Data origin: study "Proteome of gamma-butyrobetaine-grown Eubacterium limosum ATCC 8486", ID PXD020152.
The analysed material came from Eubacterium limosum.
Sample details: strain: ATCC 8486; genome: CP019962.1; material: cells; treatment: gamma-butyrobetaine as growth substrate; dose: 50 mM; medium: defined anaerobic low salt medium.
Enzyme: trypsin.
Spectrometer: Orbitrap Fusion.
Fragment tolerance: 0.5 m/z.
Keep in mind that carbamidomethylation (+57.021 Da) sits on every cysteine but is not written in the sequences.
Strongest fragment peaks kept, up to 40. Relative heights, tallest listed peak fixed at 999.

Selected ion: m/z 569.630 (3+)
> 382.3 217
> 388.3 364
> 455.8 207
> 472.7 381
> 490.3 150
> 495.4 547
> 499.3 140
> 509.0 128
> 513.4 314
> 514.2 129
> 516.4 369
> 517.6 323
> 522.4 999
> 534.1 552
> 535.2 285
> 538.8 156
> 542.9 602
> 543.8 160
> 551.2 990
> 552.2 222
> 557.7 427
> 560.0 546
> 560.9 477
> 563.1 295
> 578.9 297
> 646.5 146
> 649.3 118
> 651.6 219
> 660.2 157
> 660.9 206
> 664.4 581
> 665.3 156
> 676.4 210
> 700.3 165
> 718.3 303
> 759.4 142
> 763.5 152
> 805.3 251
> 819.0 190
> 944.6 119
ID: ELRN(deam)GFPEVIYSPGK
Probability: 0.85
Modified residues: deamidation on N4; Elemental formula: C78H119N19O24; Calculated mass: 1705.8675 Da; Backbone bonds with an ion: 5 of 14; Observed mass: 1705.868 Da; Residues the ladder does not order: E1-F6, P7-E8, S12-K15
Ion assignments:
mz,ion
388.3,y4+
551.2,y5+
664.4,y6+
763.5,y7+
495.4,y9++
718.3,b6+
944.6,b8+
472.7,b8++
522.4,b9++
578.9,b10++
660.2,b11++
700.3,b6-H2O+
382.3,y7++ or b3-NH3+
552.2,y5+ M+1
665.3,y6+ M+1